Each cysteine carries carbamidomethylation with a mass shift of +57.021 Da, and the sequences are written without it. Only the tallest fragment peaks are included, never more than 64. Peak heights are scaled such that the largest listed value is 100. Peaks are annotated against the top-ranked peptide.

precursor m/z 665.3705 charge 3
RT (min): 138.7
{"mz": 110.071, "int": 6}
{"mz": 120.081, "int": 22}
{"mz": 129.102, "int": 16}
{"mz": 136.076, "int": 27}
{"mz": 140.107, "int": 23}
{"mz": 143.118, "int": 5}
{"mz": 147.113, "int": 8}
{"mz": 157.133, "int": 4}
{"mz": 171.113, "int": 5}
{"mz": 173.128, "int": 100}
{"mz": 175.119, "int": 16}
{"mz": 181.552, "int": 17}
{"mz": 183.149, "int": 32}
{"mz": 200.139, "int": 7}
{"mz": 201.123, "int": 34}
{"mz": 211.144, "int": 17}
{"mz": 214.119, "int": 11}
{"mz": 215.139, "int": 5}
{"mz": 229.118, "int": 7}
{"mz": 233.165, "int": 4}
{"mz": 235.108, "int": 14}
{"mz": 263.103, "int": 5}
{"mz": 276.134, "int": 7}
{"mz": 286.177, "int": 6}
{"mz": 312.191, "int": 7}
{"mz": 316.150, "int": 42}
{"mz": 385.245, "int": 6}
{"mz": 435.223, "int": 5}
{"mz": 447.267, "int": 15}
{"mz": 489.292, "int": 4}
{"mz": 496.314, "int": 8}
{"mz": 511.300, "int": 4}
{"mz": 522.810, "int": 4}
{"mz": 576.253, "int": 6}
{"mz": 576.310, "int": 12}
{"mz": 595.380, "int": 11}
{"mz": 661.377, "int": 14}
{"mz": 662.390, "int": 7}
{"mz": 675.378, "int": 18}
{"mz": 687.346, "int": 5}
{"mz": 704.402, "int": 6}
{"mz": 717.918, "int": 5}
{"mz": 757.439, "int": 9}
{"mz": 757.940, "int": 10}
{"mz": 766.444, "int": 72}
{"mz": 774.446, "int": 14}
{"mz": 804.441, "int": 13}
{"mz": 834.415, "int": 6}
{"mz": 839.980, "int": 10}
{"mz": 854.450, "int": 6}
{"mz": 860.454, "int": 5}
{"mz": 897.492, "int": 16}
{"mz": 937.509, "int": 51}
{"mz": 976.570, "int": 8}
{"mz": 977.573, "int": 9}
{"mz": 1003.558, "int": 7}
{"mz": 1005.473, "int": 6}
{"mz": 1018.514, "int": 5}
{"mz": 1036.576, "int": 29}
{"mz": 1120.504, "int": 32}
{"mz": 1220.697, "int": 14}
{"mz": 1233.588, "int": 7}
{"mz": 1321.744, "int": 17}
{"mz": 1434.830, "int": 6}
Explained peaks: a2 (173.128) | y13²⁺ (766.444) | y8 (937.509) | b3 (316.150) | b2 (201.123) | int(PL-CO) (183.149) | y9 (1036.576) | Imm-Y (136.076) | Imm-F (120.081) | y6 (675.378) | int(PL) (211.144) | y11 (1321.744) | y1 (175.119) | y15²⁺ (897.492) | y4 (447.267) | int(DF-CO) (235.108) | y10 (1220.697) | y7 (774.446) | y11²⁺ (661.377) | y5 (576.310) | int(PLTK(prop)V) (595.380) | y14²⁺ (839.980) | y13-H2O²⁺ M+1 (757.940) | y13-H2O²⁺ (757.439) | int(PLTK(prop)) (496.314) | int(PLT) (312.191) | int(ID) (229.118) | int(TK(prop)) (286.177) | int(TK(prop)V) (385.245) | y12 (1434.830) | int(DF) (263.103) | y12²⁺ (717.918) | int(LT) (215.139)
Candidates:
#1 SIDFPLTK(prop)VYVVEGSKR (prob. 90%)
Chemical formula: C92H148N22O27; Calculated mass: 1993.0884 Da; Precursor mass error: +0.6 ppm; Explained intensity: 72%; Bond coverage: 13 of 16; Organism: Homo sapiens

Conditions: Species in the dataset: Escherichia coli and Homo sapiens. Conditions of this sample: strain: A549; material: cells; treatment: 4% formaldehyde fixation; dose: 1 mM labeling reagent; time: 30 min labeling; medium: Ham's F-12K with 10% FBS. The digest was prepared with trypsin. Fragment spectra were generated by HCD and measured on Orbitrap Eclipse.